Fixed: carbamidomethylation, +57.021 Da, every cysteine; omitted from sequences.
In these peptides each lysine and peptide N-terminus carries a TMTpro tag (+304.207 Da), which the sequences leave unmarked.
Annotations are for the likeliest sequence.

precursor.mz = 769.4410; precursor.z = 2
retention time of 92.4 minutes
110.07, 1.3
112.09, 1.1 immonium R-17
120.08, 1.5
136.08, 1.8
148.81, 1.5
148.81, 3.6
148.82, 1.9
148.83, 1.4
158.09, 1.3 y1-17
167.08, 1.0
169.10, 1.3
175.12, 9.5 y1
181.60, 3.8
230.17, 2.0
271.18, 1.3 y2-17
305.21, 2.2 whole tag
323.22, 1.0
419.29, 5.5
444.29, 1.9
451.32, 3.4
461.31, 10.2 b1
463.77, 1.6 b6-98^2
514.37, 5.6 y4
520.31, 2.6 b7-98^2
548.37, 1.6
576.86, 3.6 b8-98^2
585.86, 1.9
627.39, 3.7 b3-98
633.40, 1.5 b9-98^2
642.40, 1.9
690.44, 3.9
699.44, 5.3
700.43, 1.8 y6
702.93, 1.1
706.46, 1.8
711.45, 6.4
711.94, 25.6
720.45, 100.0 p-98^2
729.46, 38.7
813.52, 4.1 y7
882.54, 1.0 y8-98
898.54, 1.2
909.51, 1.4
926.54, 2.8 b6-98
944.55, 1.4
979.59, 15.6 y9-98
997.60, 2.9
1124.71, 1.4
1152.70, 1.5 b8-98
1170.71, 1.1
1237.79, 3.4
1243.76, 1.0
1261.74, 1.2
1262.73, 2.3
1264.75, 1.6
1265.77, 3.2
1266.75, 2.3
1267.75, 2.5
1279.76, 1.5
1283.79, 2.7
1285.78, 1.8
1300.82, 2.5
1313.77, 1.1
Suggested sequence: RPS(ph)LGELLLR (0.99)
Formula: C59[13C]7H118N17[15N]2O20P; Calculated monoisotopic mass: 1536.8714 Da; Cleavages seen: 5 of 9; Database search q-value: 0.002; Source protein: FHF complex subunit HOOK-interacting protein 1B (Fhip1b, Q3U2I3); Position in protein: 861-870; Organism: Mus musculus; Order not shown by the fragments: P2-S3, G5-E6

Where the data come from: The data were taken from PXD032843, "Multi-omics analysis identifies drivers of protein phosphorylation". The biological source of the sample is Mus musculus. Sample details: strain: Collaborative Cross strains (mixed in multiplex); material: heart; treatment: fasted 6 hours; extract: Fe-NTA phosphopeptide enrichment; multiplexed samples: male and female mice of 58 Collaborative Cross strains plus pooled reference. The proteins had been digested by trypsin. Fragmentation: HCD.